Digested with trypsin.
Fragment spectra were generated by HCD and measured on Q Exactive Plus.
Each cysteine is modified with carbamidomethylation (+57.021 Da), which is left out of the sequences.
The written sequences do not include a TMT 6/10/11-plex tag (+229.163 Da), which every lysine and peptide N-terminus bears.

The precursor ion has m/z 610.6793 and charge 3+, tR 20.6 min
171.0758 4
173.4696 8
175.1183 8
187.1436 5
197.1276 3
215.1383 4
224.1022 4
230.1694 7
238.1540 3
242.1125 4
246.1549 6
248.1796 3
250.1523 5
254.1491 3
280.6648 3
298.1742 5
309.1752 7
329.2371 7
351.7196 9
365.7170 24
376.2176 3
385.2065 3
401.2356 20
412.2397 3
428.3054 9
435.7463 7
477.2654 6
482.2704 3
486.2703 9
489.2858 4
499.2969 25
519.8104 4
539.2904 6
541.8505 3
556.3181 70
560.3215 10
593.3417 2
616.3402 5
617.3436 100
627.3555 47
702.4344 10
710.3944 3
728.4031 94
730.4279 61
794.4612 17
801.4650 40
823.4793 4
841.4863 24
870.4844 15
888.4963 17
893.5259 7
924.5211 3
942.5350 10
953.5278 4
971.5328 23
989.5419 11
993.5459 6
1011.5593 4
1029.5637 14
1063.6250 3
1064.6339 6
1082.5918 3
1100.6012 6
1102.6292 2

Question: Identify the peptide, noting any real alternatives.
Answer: TTGAGIASTLTAGPGVAR
How sure: 99%
Alternative assignments: none

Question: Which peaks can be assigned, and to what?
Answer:
| m/z | ion |
|---|---|
| 175.1183 | y1 |
| 246.1549 | y2 |
| 499.2969 | y5 |
| 250.1523 | y5 2+ |
| 556.3181 | y6 |
| 627.3555 | y7 |
| 728.4031 | y8 |
| 841.4863 | y9 |
| 942.5350 | y10 |
| 1029.5637 | y11 |
| 1100.6012 | y12 |
| 489.2858 | b3 |
| 560.3215 | b4 |
| 617.3436 | b5 |
| 730.4279 | b6 |
| 801.4650 | b7 |
| 888.4963 | b8 |
| 989.5419 | b9 |
| 1102.6292 | b10 |
| 482.2704 | y5-NH3 |
| 539.2904 | y6-NH3 |
| 710.3944 | y8-H2O |
| 823.4793 | y9-H2O |
| 412.2397 | y9-H2O 2+ |
| 924.5211 | y10-H2O |
| 1011.5593 | y11-H2O |
| 1082.5918 | y12-H2O |
| 870.4844 | b8-H2O |
| 971.5328 | b9-H2O |
| 702.4344 | a6 |
| 187.1436 | TL-CO internal |
| 197.1276 | TL-H2O internal |
| 215.1383 | TL internal |
| 254.1491 | PGV internal |
| 230.1694 | tag ion |

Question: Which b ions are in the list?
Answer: b3, b4, b5, b6, b7, b8, b9 and b10.

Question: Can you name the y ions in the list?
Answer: y1, y2, y5, y6, y7, y8, y9, y10, y11 and y12.